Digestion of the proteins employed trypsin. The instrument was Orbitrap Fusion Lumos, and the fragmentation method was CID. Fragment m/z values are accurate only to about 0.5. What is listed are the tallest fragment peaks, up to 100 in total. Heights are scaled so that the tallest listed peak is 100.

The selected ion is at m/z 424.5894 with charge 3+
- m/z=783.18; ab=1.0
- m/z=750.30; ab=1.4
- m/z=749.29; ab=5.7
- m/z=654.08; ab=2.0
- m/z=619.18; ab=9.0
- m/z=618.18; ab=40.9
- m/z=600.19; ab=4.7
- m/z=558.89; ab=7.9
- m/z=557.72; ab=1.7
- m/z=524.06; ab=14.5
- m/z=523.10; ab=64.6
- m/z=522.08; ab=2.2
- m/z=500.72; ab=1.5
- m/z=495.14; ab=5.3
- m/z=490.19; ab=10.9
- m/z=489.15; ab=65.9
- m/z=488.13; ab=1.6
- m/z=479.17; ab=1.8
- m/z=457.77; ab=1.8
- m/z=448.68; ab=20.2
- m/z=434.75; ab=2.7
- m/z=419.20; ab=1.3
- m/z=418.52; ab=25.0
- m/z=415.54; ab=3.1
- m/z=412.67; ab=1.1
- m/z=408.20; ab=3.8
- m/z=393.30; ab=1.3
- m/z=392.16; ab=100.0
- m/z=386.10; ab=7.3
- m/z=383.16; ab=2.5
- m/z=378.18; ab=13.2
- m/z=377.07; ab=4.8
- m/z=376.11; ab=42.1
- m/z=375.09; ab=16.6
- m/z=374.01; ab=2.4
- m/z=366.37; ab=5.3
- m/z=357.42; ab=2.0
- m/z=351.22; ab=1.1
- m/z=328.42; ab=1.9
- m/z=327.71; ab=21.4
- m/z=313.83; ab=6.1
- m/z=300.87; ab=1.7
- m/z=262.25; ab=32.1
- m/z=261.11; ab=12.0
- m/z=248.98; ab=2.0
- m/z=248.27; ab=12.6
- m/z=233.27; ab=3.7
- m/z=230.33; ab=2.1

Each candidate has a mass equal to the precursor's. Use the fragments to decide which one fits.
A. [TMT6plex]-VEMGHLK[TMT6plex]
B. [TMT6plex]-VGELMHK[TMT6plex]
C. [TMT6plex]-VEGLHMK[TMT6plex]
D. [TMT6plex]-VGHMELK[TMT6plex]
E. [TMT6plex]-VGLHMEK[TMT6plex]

Answer: D
Number of matched b and y ions: 7 for A, 3 for B, 4 for C, 13 for D and 3 for E.

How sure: 0.99
Fragment matches: 262.25 = b3++; 327.71 = b4++; 375.09 = y4++; 376.11 = y1; 377.07 = y1 iso1; 383.16 = b5-H2O++; 386.10 = b2; 392.16 = b5++; 418.52 = prec-H2O+++; 434.75 = y5-H2O++; 448.68 = b6++; 489.15 = y2; 490.19 = y2 iso1; 495.14 = a3; 523.10 = b3; 524.06 = b3 iso1; 600.19 = y3-H2O; 618.18 = y3; 619.18 = y3 iso1; 749.29 = y4; 750.30 = y4 iso1